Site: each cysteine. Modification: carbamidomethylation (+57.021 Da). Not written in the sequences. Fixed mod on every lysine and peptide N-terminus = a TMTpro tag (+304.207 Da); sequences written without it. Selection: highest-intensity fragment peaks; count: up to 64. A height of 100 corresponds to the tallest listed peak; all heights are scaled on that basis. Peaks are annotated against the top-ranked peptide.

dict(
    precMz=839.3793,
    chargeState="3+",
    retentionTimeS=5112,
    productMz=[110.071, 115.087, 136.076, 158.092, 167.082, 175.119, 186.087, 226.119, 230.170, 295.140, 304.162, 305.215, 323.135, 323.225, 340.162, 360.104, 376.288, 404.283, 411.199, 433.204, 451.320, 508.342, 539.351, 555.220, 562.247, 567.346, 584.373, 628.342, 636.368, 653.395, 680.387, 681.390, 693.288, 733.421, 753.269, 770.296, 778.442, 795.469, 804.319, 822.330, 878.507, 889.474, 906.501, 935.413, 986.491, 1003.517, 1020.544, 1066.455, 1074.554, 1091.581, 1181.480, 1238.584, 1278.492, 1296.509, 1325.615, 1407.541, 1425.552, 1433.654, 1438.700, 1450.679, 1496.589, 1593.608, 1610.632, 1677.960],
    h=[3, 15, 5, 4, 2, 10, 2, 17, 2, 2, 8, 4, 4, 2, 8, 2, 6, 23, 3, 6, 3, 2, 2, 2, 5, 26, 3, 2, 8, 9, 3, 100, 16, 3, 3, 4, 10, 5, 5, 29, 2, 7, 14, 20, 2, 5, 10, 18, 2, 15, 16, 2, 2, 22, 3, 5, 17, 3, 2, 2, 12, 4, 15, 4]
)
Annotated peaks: b3+ at 681.39, y6+ at 822.33, b2+ at 567.35, b1+ at 404.28, y10+ at 1296.51, y7+ at 935.41, y8+ at 1066.46, y11+ at 1425.55, internal-PQ at 226.12, y5+ at 693.29, y9+ at 1181.48, b7+ at 1091.58, y13+ at 1610.63, b5+ at 906.50, y12+ at 1496.59, y1+ at 175.12, b4+ at 778.44, b6+ at 1020.54, a3+ at 653.40, y2+ at 304.16, internal-NPQ at 340.16, b5-NH3+ at 889.47, y3+ at 433.20, a1+ at 376.29, y4+ at 562.25, Y immonium at 136.08, y11-H2O+ at 1407.54, b6-NH3+ at 1003.52, y6-H2O+ at 804.32, y13-NH3+ at 1593.61, y1-NH3+ at 158.09, intact tag at 305.22, b10-NH3+ at 1433.65, internal-PQNA at 411.20, internal-NA at 186.09, b7-NH3+ at 1074.55, a5+ at 878.51, a2+ at 539.35, y10-H2O+ at 1278.49, internal-EDD at 360.10, b10+ at 1450.68
Shortlist: {"VYNPQNAEDDMIEMEEER": "99%"}
Mods: only the fixed ones | Theoretical neutral mass: 2515.1168 Da | Intensity explained: 86% | Cleavages seen: 17 of 17 | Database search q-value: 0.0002 | From protein: Nucleobindin-2 (Nucb2, Q9JI85) | Protein positions: 277-294 | Protein's organism: Rattus norvegicus | Measured neutral mass: 2515.116 Da

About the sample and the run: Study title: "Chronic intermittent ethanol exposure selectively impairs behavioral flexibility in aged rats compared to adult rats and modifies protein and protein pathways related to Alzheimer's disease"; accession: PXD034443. This sample is of Rattus norvegicus origin. Sample conditions: material: hippocampus; time: young adult (8 weeks old at start); tmt mix: ethanol gavage and water gavage rats; fraction: 5. The digest was prepared with trypsin. Tandem mass spectra were obtained on Q Exactive HF.